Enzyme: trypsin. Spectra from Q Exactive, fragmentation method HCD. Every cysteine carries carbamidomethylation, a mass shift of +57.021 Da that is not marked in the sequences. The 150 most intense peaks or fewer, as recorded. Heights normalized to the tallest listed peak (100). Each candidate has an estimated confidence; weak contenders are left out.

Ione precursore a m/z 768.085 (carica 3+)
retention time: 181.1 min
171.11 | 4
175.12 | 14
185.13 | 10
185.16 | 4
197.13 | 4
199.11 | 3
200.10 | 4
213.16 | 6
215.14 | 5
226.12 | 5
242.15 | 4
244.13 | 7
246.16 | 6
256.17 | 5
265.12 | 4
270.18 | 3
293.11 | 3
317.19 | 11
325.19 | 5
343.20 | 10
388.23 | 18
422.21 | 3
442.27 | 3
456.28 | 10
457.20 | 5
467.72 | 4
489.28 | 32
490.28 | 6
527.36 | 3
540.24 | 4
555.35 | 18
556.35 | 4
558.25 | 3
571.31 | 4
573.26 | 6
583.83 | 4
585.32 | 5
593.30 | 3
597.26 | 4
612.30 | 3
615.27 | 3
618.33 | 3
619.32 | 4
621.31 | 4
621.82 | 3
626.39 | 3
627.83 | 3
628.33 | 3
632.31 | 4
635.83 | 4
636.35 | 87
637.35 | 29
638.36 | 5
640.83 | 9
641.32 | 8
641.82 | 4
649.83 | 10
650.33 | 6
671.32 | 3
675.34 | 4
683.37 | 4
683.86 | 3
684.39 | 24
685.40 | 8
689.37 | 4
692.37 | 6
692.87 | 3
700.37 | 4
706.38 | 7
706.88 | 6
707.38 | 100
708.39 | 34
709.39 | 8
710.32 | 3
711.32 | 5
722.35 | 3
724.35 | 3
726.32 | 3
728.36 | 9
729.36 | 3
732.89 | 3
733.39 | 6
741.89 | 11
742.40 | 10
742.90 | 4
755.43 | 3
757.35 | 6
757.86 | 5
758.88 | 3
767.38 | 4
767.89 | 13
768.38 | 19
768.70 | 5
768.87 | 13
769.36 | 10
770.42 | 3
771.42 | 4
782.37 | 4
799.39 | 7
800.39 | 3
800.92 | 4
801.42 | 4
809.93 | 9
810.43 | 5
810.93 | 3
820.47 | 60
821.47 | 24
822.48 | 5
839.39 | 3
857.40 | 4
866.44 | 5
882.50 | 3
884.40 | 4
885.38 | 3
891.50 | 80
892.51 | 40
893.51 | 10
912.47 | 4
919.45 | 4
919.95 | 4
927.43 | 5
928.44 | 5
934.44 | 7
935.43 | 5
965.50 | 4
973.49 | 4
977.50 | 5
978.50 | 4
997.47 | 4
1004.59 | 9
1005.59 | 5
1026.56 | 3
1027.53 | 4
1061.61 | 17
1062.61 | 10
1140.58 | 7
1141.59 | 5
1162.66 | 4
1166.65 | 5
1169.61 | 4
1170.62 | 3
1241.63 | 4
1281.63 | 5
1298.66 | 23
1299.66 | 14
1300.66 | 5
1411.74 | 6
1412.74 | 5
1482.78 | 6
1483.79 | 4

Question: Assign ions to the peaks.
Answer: 171.11 internal-GI | 175.12 y(1) | 185.13 internal-IA | 185.16 internal-VI-CO | 199.11 internal-PT | 213.16 internal-VI | 226.12 b(2)-H2O | 242.15 internal-GIA | 244.13 b(2) | 246.16 y(2) | 256.17 internal-ALA | 317.19 y(3) | 325.19 b(3)-H2O | 343.20 b(3) | 388.23 y(4) | 456.28 b(4) | 457.20 internal-PTSGN | 489.28 y(5) | 490.28 y(5) iso1 | 555.35 b(5) | 556.35 b(5) iso1 | 558.25 internal-PTSGNT | 618.33 y(6)-H2O | 619.32 y(6)-NH3 | 636.35 y(6) | 637.35 y(6) iso1 | 638.36 y(6) iso2 | 640.83 b(13)-H2O²⁺ | 641.32 b(13)-H2O²⁺ iso1 | 641.82 b(13)-H2O²⁺ iso2 | 649.83 b(13)²⁺ | 650.33 b(13)²⁺ iso1 | 684.39 b(6) | 685.40 b(6) iso1 | 689.37 y(7)-H2O | 706.38 b(14)²⁺ | 706.88 b(14)²⁺ iso1 | 707.38 y(7) | 708.39 y(7) iso1 | 709.39 y(7) iso2 | 732.89 b(15)-H2O²⁺ | 741.89 b(15)²⁺ | 742.40 b(15)²⁺ iso1 | 742.90 b(15)²⁺ iso2 | 800.92 y(17)-H2O²⁺ | 801.42 y(17)-NH3²⁺ | 809.93 y(17)²⁺ | 810.43 y(17)²⁺ iso1 | 810.93 y(17)²⁺ iso2 | 820.47 y(8) | 821.47 y(8) iso1 | 822.48 y(8) iso2 | 882.50 b(8) | 891.50 y(9) | 892.51 y(9) iso1 | 893.51 y(9) iso2 | 1004.59 y(10) | 1005.59 y(10) iso1 | 1061.61 y(11) | 1062.61 y(11) iso1 | 1162.66 y(12) | 1241.63 b(12) | 1281.63 b(13)-NH3 | 1298.66 b(13) | 1299.66 b(13) iso1 | 1300.66 b(13) iso2 | 1411.74 b(14) | 1412.74 b(14) iso1 | 1482.78 b(15) | 1483.79 b(15) iso1

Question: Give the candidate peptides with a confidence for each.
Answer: DKVIVEPTSGNTGIALAFTAAAR
Match confidence: high

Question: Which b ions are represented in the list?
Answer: b2, b3, b4, b5, b6, b8, b12, b13, b14 and b15.

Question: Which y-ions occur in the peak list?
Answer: y1, y2, y3, y4, y5, y6, y7, y8, y9, y10, y11, y12 and y17.

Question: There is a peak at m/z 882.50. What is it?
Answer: Ion b(8) is the peak at m/z 882.50: the first 8 residues (DKVIVEPT), charge 1+.

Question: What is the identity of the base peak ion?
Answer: m/z 707.38, ion y(7), the last 7 residues (AFTAAAR), charge 1+.